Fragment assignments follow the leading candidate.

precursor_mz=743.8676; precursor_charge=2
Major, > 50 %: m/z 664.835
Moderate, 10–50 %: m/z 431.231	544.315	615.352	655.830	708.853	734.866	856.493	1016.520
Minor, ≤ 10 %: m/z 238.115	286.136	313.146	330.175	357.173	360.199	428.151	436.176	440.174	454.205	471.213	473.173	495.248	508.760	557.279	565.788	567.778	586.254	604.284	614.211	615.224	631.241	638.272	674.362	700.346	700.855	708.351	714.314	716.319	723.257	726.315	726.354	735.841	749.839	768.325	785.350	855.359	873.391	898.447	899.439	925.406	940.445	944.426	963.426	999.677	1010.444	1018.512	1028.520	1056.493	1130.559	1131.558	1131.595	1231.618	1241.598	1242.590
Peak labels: y3 360.199, y4 431.231, y5 544.315, y6 615.352, y8 856.493, y9 1016.520, y9^2 508.760, y10 1130.559, y10^2 565.788, y11 1231.618, y12^2 664.835, y13^2 708.351, b4 357.173, b5 471.213, b6 631.241, b10 1056.493, y10-NH3^2 557.279, y12-H2O^2 655.830, b3-H2O 238.115, b6-NH3 614.211, b7-H2O 726.315, b8-NH3 855.359, b9-H2O 925.406, p-H2O^2 734.866, int SPT 286.136, int PTN 313.146, int PTNC[Carbamidomethyl] 473.173, int PTNC[Carbamidomethyl]IQ 714.314, y10+i 1131.558
Proposed peptide: ASPTNC[Carbamidomethyl]IQAIAANR
Chance of being right: 99%
Modified residues: carbamidomethylation on C6
Formula: C60H103N21O21S
Calculated mass: 1485.7358 Da
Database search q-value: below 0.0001
Residues the ladder does not order: I7-Q8, A12-R14

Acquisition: Sample conditions: organism: Macaca fascicularis; material: sperm. The proteins had been digested by trypsin. Source instrument: timsTOF Pro.